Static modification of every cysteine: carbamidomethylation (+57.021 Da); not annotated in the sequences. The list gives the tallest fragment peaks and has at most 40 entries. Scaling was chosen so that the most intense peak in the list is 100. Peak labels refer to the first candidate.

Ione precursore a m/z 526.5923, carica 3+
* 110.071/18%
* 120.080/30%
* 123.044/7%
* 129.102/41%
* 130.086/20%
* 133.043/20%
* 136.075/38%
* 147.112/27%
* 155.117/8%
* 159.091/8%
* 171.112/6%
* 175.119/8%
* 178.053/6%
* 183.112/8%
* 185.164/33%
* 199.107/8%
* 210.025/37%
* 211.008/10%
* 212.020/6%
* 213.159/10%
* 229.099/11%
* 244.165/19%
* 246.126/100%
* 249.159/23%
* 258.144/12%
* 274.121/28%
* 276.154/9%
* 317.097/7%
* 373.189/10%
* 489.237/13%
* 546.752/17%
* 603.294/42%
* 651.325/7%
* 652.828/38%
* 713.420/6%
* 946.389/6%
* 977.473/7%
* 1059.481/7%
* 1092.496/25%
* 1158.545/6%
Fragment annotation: y1-H2O (129.102) | y1-NH3 (130.086) | a1 (133.043) | y1 (147.112) | internal LV-CO (185.164) | internal LV (213.159) | a2 (246.126) | y2-H2O (258.144) | b2 (274.121) | y2 (276.154) | b3 (373.189) | y8++ (489.237) | y9++ (546.752) | y10++ (603.294) | y11++ (652.828) | y8 (977.473) | y9 (1092.496)
Sequences that fit: {"CLVIDEADRMVEK": 0.99}
Mods: only the fixed ones; Calculated mass: 1576.7589 Da; Error: -2.4 ppm; Share of listed intensity explained: 61%; Bonds covered: 6 of 12; Order not fixed by the main ion series: C1-L2, E6-V11

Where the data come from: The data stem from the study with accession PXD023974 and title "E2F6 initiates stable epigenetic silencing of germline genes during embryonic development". The material is from Mus musculus. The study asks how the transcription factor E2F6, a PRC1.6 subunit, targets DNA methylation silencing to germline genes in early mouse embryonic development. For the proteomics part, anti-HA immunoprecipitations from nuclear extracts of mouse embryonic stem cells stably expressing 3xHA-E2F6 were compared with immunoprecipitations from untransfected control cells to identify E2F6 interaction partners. Experimental condition: strain: E14TG2a embryonic stem cells; material: nuclear extract; genotype: 3xHA-E2F6 expressing; treatment: anti-HA immunoprecipitation. MS instrument: Q Exactive Plus.